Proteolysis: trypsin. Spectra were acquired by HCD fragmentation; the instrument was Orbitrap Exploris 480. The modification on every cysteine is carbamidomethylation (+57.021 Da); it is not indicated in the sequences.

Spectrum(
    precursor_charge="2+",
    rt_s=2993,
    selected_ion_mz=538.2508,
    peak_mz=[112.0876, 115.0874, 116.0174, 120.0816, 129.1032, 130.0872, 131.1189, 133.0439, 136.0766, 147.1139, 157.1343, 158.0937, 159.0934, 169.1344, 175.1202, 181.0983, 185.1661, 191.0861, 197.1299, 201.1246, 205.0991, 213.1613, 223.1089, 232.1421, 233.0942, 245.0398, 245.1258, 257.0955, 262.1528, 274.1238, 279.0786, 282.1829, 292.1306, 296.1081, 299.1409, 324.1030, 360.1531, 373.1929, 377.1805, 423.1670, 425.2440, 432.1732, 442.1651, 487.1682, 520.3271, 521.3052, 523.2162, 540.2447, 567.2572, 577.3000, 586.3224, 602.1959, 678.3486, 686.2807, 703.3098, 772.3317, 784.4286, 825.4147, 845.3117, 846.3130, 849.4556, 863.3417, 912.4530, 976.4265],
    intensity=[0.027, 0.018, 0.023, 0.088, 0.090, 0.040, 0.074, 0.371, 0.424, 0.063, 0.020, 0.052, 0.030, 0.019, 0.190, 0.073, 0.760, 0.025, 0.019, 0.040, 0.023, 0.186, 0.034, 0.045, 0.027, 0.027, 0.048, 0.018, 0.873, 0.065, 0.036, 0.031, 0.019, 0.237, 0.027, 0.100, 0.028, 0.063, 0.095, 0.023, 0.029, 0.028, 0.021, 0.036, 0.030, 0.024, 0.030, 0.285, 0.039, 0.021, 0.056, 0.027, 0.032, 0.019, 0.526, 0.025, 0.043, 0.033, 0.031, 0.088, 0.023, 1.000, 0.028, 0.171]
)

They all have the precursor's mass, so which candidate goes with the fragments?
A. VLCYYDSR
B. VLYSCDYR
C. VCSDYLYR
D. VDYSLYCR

Best fit: A
Matched fragment ions of the b and y series: 10 for A, 5 for B, 2 for C and 2 for D.

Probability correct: 99%
Peak assignments:
112.0876,immonium R-NH3
133.0439,immonium C(cam)
136.0766,immonium Y
158.0937,y1-NH3
175.1202,y1
185.1661,a2
213.1613,b2
245.1258,y2-NH3
262.1528,y2
274.1238,int(LC)
296.1081,int(CY-CO)
324.1030,int(CY)
360.1531,y3-NH3
373.1929,b3
377.1805,y3
423.1670,y6-H2O(2+)
432.1732,y6(2+)
442.1651,int(YYD)
487.1682,int(CYY)
523.2162,y4-NH3
540.2447,y4
602.1959,int(CYYD)
686.2807,y5-NH3
703.3098,y5
846.3130,y6-NH3
863.3417,y6
976.4265,y7